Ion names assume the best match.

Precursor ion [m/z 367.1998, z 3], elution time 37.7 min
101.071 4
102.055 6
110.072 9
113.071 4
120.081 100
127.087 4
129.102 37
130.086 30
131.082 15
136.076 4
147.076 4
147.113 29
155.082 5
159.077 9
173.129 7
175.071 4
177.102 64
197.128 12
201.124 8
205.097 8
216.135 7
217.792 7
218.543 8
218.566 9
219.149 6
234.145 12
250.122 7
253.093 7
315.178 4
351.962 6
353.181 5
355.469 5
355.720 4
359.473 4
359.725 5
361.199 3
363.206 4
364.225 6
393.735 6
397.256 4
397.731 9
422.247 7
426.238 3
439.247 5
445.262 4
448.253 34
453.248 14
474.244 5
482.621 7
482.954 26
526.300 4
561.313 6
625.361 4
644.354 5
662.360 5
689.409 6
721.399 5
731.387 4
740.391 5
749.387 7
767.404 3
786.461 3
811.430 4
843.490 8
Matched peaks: 147.113: y1 +K; 234.145: y2 +S; 397.731: y7(2+); 448.253: y8(2+) +T; 205.097: b2 +GF; 129.102: y1-18; 130.086: y1-17; 216.135: y2-18; 439.247: y8-18(2+); 177.102: a2; 361.199: prec-18(3+); 131.082: TG-28 internal; 159.077: TG internal; 315.178: TGR internal; 120.081: Imm-F
Sequences that fit: {"GFTGRVFTSK": "90%"}
Elemental formula: C50H78N14O14
Monoisotopic mass: 1098.5822 Da
Mass error: -4.2 ppm
Matched intensity: 55%
Backbone bonds with an ion: 4 of 9
Organism: Mus musculus
Measured neutral mass: 1098.578 Da
Order not shown by the fragments: G1-F2, G4-T8

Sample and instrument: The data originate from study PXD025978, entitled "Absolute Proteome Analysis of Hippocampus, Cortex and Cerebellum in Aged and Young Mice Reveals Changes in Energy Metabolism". Species: Mus musculus. Sample details: strain: C57BL/10J; extract: SDS lysate, MED FASP LysC and trypsin digest. Proteins were digested with trypsin. MS/MS on Q Exactive HF, fragmentation by HCD.